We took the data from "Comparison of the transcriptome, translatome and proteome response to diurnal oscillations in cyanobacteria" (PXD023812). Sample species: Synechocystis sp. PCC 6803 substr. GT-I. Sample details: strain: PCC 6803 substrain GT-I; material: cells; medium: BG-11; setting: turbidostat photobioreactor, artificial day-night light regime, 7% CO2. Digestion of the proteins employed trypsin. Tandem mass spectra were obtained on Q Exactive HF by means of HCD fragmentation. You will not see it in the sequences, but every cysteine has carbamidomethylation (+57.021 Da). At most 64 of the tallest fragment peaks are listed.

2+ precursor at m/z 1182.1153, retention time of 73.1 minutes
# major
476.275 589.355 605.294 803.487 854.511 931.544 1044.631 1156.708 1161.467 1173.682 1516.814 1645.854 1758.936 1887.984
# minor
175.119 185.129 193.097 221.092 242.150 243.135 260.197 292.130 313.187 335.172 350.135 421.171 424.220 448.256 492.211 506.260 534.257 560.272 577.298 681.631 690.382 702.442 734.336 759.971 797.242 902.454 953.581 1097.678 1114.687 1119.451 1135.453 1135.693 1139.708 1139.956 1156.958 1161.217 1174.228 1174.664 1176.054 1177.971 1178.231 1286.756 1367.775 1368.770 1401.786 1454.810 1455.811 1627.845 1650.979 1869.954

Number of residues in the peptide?
21 amino acid residues.

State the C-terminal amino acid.
It is lysine (K).

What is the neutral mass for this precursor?
The value is 2362.216 Da, the product of (m/z − 1.00728) and 2.

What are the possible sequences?
LAAGYELEN[+0.9840]DLELQTLLSELK, probability 0.99

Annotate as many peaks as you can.
185.129	b(2)
193.097	GY-CO internal
221.092	GY internal
242.150	LQ internal
243.135	EL internal
260.197	y(2)
292.130	AGY internal
313.187	b(4)
350.135	GYE internal
421.171	AGYE internal
476.275	y(4)
577.298	a(6)
589.355	y(5)
605.294	b(6)
702.442	y(6)
803.487	y(7)
931.544	y(8)
1044.631	y(9)
1173.682	y(10)
1286.756	y(11)
1401.786	y(12)
1516.814	y(13)
1627.845	y(14)-H2O
1645.854	y(14)
1758.936	y(15)
1869.954	b(17)-H2O

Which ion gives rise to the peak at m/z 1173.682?
m/z 1173.682 is due to y(10), that is, the last 10 residues (ELQTLLSELK), charge 1+.

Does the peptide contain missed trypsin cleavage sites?
Count: 0.